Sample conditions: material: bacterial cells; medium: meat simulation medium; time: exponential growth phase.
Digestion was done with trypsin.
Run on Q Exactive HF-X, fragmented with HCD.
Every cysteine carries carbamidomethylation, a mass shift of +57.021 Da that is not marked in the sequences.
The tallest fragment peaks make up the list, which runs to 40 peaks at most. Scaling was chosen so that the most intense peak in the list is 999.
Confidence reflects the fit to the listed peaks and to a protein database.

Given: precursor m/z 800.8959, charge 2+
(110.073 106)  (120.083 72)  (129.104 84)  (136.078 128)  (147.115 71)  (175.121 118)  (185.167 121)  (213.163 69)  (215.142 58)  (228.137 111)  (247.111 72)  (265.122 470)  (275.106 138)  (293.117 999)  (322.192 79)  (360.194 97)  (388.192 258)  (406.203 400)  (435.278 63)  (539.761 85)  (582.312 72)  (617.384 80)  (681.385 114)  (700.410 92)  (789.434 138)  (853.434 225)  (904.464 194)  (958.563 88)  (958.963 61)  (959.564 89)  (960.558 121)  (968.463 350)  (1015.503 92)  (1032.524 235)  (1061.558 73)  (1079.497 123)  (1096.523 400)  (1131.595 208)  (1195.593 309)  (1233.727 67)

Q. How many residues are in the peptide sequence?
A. 13 residues in total.

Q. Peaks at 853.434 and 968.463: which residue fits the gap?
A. The peaks are 115.029 apart, matching aspartate (D) with residue mass 115.027.

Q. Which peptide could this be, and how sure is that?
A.
- EYIVQDGDVM[+15.9949]LFR [0.99]

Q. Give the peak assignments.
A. b(2) at 293.12 | a(2) at 265.12 | y(9) at 1096.52 | b(3) at 406.20 | y(8) at 968.46 | y(10) at 1195.59 | b(3)-H2O at 388.19 | y(9)-CH4SO at 1032.52 | y(7) at 853.43 | y(10)-CH4SO at 1131.60 | y(8)-CH4SO at 904.46 | b(2)-H2O at 275.11 | y(7)-CH4SO at 789.43 | Y immonium at 136.08 | y(9)-NH3 at 1079.50 | internal IV-CO at 185.17 | y(1) at 175.12 | y(5) at 681.39 | internal VQ at 228.14 | y(9)-H2O(2+) at 539.76 | y(5)-CH4SO at 617.38 | y(2) at 322.19 | F immonium at 120.08 | y(4) at 582.31 | internal IV at 213.16 | y(3) at 435.28

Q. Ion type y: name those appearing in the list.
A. y1, y2, y3, y4, y5, y7, y8, y9 and y10.

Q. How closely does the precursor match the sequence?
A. Calculation gives m/z 800.8874, hence an error of +10.6 ppm.